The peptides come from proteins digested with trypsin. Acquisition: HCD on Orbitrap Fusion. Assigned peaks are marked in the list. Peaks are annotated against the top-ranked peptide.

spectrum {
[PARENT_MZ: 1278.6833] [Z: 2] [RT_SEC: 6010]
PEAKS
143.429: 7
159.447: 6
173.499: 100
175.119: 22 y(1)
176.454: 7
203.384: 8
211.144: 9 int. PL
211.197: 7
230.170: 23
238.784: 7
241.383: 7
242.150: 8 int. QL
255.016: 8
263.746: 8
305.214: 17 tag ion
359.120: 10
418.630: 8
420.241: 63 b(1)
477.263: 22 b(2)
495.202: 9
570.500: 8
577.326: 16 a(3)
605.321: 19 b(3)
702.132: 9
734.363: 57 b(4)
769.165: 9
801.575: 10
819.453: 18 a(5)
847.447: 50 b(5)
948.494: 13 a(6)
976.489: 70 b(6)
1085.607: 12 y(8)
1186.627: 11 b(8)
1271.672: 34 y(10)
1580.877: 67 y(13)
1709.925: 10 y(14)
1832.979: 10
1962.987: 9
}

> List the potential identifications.
(tmtpro)-DGQELEPLVGEQLLQLWER (confidence 99%)